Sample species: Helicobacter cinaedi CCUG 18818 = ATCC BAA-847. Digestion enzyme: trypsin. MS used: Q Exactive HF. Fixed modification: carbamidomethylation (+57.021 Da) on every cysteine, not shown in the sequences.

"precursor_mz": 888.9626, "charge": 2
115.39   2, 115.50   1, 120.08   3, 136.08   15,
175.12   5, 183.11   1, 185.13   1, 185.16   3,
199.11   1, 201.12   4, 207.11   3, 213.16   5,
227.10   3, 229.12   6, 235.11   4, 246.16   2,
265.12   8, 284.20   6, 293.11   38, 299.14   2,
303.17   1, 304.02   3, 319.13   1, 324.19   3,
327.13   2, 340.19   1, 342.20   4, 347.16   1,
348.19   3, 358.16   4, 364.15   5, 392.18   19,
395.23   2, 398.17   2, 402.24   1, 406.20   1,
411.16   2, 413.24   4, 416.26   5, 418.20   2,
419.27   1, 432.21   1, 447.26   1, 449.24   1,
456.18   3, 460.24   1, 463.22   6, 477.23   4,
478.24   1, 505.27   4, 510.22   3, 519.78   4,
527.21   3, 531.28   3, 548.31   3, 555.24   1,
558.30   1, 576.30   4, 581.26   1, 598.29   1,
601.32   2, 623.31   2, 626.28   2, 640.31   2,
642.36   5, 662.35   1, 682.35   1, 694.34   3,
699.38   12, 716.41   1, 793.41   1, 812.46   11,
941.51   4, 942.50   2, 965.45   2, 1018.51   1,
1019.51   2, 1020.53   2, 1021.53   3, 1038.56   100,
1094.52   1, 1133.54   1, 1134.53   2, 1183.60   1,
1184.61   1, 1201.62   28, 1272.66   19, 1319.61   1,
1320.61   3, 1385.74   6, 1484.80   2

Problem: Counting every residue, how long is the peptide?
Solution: Peptide length = 16 residues.

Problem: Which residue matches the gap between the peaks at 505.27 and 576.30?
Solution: The gap equals 71.03 and corresponds to alanine (A), which has a residue mass of 71.04.

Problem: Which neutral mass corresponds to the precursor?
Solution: Multiplying (m/z − 1.00728) by 2 gives a neutral mass of 1775.911 Da.

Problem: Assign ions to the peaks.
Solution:
175.12,y1
246.16,y2
416.26,y4
642.36,y6
699.38,y7
812.46,y8
941.51,y9
1038.56,y10
519.78,y10(2+)
1201.62,y11
601.32,y11(2+)
1272.66,y12
1385.74,y13
1484.80,y14
293.11,b2
392.18,b3
505.27,b4
576.30,b5
682.35,y7-NH3
1021.53,y10-NH3
1183.60,y11-H2O
558.30,b5-H2O
265.12,a2
548.31,a5
185.13,int. LA
185.16,int. VL-CO
199.11,int. PE-CO
201.12,int. EV-CO
207.11,int. AY-CO
213.16,int. VL
227.10,int. PE
229.12,int. EV
235.11,int. AY
284.20,int. VLA
324.19,int. EVL-H2O
340.19,int. PEL
342.20,int. EVL
413.24,int. EVLA
447.26,int. VLAY
623.31,int. PELGPE
136.08,imm Y
1184.61,y11-H2O M+1

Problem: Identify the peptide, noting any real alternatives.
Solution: YEVLAYPELGPEAVAR
Match confidence: 99%
Also possible: none in contention

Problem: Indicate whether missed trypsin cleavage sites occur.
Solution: It has none.